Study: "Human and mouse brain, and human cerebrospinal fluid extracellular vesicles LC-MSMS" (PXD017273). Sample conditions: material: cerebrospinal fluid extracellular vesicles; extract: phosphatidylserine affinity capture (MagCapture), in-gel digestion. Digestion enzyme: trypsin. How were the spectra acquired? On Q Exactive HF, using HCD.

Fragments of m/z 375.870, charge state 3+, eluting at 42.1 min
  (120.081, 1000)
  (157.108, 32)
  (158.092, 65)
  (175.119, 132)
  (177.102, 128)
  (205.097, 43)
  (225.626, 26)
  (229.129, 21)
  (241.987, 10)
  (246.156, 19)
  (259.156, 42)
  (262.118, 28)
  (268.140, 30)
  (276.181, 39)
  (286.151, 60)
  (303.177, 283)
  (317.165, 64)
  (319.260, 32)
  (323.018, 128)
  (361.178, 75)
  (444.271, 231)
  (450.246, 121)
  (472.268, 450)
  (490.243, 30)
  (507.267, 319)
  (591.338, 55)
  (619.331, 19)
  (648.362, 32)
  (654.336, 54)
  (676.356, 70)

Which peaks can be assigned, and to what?
175.119: y1 | 246.156: y2 | 303.177: y3 | 450.246: y4 | 225.626: y4++ | 507.267: y5 | 654.336: y6 | 472.268: b4 | 619.331: b5 | 676.356: b6 | 157.108: y1-H2O | 158.092: y1-NH3 | 229.129: y2-NH3 | 286.151: y3-NH3 | 490.243: y5-NH3 | 276.181: a2 | 444.271: a4 | 591.338: a5 | 648.362: a6 | 177.102: internal FG-CO | 205.097: internal FG | 262.118: internal GFG | 120.081: F immonium

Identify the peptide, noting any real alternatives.
RFPAFGFGAR
Assignment confidence: 0.99